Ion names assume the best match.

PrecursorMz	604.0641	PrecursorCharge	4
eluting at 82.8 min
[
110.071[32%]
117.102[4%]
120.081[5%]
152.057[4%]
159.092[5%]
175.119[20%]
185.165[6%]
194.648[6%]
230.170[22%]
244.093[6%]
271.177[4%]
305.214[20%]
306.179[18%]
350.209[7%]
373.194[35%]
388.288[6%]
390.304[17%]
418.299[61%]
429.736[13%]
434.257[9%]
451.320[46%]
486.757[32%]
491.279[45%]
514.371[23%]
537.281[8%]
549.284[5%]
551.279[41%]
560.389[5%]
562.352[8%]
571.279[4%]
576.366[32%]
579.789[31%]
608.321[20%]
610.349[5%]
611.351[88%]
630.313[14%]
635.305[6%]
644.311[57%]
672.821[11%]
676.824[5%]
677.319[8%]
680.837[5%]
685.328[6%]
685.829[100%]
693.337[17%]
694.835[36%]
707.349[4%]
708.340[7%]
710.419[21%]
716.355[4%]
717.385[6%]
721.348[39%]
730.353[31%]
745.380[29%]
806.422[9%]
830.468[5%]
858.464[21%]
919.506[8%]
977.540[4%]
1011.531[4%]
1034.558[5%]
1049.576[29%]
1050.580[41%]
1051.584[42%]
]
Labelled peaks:
  110.071 immonium H
  244.093 internal NE
  305.214 intact tag
  306.179 y2++
  373.194 b4++
  429.736 b5++
  451.320 y1
  486.757 b6++
  551.279 b7++
  571.279 b8-NH3++
  579.789 b8++
  608.321 b3
  611.351 y2
  635.305 b9-H2O++
  644.311 b9++
  685.829 b10-H2O++
  694.835 b10++
  710.419 y3
  717.385 a4
  721.348 b11-H2O++
  730.353 b11++
  745.380 b4
  830.468 a5
  858.464 b5
Top hit: (tmtpro)-SSEHINEGETAMLVC(cam)K(tmtpro) [high, 99%]
PTMs: a TMTpro tag on the N-terminus, carbamidomethylation on C15 and a TMTpro tag on K16
Elemental formula: C89[13C]14H171N23[15N]4O34S2
Theoretical neutral mass: 2412.2274 Da
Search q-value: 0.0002
Protein's organism: Homo sapiens
Neutral mass: 2412.227 Da
Order taken from the database: S1-E3, M12-L13

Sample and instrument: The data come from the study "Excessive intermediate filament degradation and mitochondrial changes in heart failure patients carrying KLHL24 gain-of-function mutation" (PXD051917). The sample derives from Homo sapiens. Protein cleavage by trypsin. Fragmentation: HCD; instrument: Orbitrap Exploris 480.